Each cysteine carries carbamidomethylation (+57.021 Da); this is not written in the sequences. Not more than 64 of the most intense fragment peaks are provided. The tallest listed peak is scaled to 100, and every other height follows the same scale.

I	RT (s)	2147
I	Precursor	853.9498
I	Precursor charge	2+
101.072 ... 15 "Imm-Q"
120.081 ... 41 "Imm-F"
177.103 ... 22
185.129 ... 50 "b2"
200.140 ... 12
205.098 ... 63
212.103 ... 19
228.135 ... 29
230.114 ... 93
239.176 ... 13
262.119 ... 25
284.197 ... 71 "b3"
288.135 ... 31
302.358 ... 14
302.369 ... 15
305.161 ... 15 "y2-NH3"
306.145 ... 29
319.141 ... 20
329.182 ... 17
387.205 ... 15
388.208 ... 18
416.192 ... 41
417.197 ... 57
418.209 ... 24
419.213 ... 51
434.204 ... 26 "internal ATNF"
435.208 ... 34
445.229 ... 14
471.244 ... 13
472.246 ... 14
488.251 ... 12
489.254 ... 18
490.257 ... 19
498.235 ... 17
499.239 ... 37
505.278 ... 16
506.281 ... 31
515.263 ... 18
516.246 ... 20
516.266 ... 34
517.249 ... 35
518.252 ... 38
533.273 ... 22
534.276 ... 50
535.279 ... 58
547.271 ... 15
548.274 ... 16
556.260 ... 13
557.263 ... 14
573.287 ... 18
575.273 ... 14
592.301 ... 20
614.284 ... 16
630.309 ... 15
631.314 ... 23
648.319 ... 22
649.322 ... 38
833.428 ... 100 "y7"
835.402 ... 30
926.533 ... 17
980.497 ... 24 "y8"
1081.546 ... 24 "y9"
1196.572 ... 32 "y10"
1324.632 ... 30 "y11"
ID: ALVVQDTFPQATNFR
Posterior probability: 99%
Modified residues: none
Formula: C77H119N21O23
Calculated mass: 1705.8788 Da
Matched intensity: 24%
Cleavages seen: 7 of 14
Precursor neutral mass: 1705.885 Da
Cleavage: one end was not made by the enzyme
Order not fixed by the main ion series: A1-L2, P9-R15

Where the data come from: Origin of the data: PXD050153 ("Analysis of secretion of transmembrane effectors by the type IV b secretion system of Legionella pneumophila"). Taxonomy: Legionella pneumophila. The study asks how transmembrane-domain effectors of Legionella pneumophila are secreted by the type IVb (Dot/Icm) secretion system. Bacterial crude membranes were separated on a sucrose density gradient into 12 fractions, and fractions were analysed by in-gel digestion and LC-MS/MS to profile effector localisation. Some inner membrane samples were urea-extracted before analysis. Proteins were digested with trypsin. MS/MS on Q Exactive, fragmentation by HCD.